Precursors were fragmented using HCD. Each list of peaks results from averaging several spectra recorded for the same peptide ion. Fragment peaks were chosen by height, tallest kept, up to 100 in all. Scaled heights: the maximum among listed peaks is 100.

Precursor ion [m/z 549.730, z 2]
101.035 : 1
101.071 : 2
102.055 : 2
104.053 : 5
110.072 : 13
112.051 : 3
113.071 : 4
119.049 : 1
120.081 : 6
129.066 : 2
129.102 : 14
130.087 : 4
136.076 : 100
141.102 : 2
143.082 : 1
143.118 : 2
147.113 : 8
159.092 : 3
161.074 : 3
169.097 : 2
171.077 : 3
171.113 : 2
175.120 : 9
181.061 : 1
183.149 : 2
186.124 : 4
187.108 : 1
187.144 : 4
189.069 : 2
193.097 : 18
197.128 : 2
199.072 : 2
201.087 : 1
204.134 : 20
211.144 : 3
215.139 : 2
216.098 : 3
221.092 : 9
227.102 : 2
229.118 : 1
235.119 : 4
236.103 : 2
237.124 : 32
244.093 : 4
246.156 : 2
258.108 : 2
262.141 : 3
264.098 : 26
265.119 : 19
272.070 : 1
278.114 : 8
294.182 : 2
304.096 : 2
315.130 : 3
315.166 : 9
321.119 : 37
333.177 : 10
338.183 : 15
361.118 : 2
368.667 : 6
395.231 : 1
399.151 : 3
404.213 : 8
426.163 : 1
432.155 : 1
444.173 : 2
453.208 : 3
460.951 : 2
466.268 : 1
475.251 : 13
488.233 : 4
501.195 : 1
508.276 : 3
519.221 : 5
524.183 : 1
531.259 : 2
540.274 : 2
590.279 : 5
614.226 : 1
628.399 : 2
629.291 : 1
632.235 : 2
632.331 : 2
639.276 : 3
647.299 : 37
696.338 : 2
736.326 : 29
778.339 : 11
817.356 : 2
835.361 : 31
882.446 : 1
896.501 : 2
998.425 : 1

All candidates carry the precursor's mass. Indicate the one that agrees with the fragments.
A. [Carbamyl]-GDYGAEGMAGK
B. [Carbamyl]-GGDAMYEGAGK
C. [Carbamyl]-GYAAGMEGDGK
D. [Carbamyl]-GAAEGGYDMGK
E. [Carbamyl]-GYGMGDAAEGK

It is E, [Carbamyl]-GYGMGDAAEGK.

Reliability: high
Fragment ions: 147.11 = y1 | 204.13 = y2 | 333.18 = y3 | 404.21 = y4 | 475.25 = y5 | 590.28 = y6 | 647.30 = y7 | 778.34 = y8 | 835.36 = y9 | 998.43 = y10 | 101.04 = b1 | 264.10 = b2 | 321.12 = b3 | 129.10 = y1-18 | 130.09 = y1-17 | 186.12 = y2-18 | 187.11 = y2-17 | 315.17 = y3-18 | 629.29 = y7-18 | 817.36 = y9-18 | 236.10 = a2 | 143.08 = int. AA | 161.07 = int. GM-28 | 189.07 = int. GM | 193.10 = int. YG-28 | 201.09 = int. AE | 221.09 = int. YG | 244.09 = int. GDA | 258.11 = int. DAA | 304.10 = int. MGD | 315.13 = int. GDAA | 361.12 = int. GMGD | 102.06 = imm(E) | 104.05 = imm(M) | 136.08 = imm(Y)